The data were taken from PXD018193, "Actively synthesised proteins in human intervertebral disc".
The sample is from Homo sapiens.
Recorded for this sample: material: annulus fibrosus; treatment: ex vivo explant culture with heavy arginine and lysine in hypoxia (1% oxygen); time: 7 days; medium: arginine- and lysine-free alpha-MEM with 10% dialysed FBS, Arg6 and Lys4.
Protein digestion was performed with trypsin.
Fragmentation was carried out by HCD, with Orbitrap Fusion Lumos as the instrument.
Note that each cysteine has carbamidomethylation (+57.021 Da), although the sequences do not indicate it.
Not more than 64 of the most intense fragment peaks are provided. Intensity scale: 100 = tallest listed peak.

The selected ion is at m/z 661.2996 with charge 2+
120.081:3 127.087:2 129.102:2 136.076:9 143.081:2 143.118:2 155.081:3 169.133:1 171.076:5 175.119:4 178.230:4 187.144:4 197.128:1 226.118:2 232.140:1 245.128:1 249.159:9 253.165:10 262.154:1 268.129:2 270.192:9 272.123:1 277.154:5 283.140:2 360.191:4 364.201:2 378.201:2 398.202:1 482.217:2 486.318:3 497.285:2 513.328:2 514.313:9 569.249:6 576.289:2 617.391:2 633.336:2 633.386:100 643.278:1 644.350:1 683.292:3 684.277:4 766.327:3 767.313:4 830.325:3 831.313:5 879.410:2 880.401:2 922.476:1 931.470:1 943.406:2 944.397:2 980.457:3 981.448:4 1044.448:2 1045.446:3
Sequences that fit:
1. LYTIM(ox)N(deam)SFCR (near certain)
Modified residues: oxidation on M5 and deamidation on N6; Elemental formula: C57H88N14O18S2; Theoretical neutral mass: 1320.5842 Da; Explained intensity: 25%; Bond coverage: 7 of 9; Protein: Cytokine-like protein 1 (CYTL1, Q9NRR1); Location: 99-108; Species: Homo sapiens; Measured neutral mass: 1320.585 Da
Annotation:
175.12 → y1+
482.22 → y3+
569.25 → y4+
684.28 → y5+
831.31 → y6+
944.40 → y7+
1045.45 → y8+
277.15 → b2+
378.20 → b3+
767.31 → y6-CH4SO+
880.40 → y7-CH4SO+
981.45 → y8-CH4SO+
360.19 → b3-H2O+
249.16 → a2+
120.08 → immonium F
136.08 → immonium Y